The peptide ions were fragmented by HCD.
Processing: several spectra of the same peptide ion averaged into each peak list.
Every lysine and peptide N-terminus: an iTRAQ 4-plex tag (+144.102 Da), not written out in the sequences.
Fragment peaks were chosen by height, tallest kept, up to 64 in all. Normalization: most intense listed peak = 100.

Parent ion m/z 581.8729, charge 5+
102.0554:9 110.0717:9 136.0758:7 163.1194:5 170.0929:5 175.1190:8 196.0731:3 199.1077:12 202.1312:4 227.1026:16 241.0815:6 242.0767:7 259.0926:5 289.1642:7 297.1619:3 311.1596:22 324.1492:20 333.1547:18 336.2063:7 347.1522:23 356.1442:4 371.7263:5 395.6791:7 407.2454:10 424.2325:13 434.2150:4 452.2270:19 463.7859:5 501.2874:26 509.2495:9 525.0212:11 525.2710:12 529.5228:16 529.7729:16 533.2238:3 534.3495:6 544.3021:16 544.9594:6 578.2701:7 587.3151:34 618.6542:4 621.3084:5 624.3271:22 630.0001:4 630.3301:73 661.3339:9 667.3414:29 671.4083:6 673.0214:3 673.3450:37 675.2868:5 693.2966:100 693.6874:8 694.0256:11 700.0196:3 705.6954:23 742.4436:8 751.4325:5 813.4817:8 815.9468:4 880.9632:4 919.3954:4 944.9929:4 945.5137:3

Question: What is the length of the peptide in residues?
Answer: 22 residues long.

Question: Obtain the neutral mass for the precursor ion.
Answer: 2904.328 Da; that is (m/z − 1.00728) times 5.

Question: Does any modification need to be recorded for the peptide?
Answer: Yes, specifically phosphorylation on S5.

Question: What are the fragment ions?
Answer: y1 (175.1190) | y3 (534.3495) | y4 (671.4083) | y4 2+ (336.2063) | y5 (742.4436) | y5 2+ (371.7263) | y6 (813.4817) | y6 2+ (407.2454) | y7 2+ (463.7859) | y11 2+ (751.4325) | y11 3+ (501.2874) | y12 2+ (815.9468) | y12 3+ (544.3021) | y13 3+ (587.3151) | y14 2+ (944.9929) | y14 3+ (630.3301) | y15 3+ (673.3450) | y16 3+ (705.6954) | b1 (202.1312) | b2 (289.1642) | b3 (452.2270) | b4 (509.2495) | b3-H2O (434.2150) | b6-H3PO4 (693.2966) | b8-H3PO4 (919.3954) | a3 (424.2325) | p-H2O 5+ (578.2701) | int. PE-CO (199.1077) | int. PE (227.1026) | int. EE-H2O (241.0815) | int. EE (259.0926) | int. PEE (356.1442) | E immonium (102.0554) | H immonium (110.0717) | Y immonium (136.0758)

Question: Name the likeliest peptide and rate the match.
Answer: GSYGS[+79.9663]DPEEEEYRQQLAAHSKR
Estimated probability: 99%
Other contenders: none

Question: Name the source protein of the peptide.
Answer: Tight junction protein 2 (Tjp2, Q9Z0U1), residues 1132 to 1153.

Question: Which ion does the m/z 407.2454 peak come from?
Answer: The ion y6 2+ accounts for m/z 407.2454: the last 6 residues (AAHSKR), charge 2+.

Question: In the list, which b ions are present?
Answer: b1, b2, b3 and b4.